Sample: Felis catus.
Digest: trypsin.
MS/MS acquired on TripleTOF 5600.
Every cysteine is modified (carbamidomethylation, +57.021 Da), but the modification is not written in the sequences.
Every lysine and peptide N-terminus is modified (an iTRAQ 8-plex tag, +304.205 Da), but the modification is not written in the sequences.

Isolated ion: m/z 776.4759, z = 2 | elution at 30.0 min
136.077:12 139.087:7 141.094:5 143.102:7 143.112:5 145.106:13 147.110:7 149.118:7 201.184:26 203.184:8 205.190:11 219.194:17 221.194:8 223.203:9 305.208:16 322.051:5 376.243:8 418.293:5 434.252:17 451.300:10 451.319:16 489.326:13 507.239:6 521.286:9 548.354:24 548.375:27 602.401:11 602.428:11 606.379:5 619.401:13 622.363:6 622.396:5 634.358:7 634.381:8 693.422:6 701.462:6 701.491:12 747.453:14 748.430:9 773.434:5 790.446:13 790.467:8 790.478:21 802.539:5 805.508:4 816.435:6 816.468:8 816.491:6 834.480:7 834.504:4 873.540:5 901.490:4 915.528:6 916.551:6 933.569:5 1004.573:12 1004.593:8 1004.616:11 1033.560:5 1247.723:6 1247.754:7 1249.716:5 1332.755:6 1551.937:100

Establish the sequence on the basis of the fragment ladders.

For the precursor at m/z 776.4759 in charge state 2+, the neutral mass is 1550.937 Da.

With water plus a proton (19.018) as the starting point, the y ladder from the C-terminus reads:
y1 451.319: +432.301 = K(+304.21)
y2 548.375: +97.056 = P
y3 619.401: +71.026 = A
y5 805.508: +186.107 = a gap that could be S + V
From the last y ion to the intact peptide (MH+): 746.44 = an unassigned stretch

b series, reading in from the N-terminus, initial value a proton (1.007):
b1 434.252: +433.245 = E with the terminal +304.21
b2 521.286: +87.034 = S
b3 634.381: +113.095 = L/I
b4 747.453: +113.072 = L/I
b5 834.480: +87.027 = S
b7 1004.593: +170.113 = a gap that could be A + V, or G + L/I
Between the last b ion and the whole peptide (MH+ - H2O): 529.34 = a gap that could be K(+304.21) + P

b 834.480 plus y 619.401 differs from the neutral mass plus two protons by 99.07 = V

ESLLSVAPK is the matched peptide, and its calculated mass is 1550.949 Da. Telling L from I takes more than these masses.

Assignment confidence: high, 99%
Labelled peaks:
| m/z | ion |
|---|---|
| 548.375 | y2 |
| 434.252 | b1 |
| 451.319 | y1 |
| 747.453 | b4 |
| 619.401 | y3 |
| 521.286 | b2 |
| 634.381 | b3 |
| 816.468 | b5-H2O |
| 1004.593 | b7 |
| 834.480 | b5 |
| 701.462 | y4-NH3 |
| 915.528 | b6-H2O |
| 606.379 | a3 |
| 933.569 | b6 |
| 805.508 | y5 |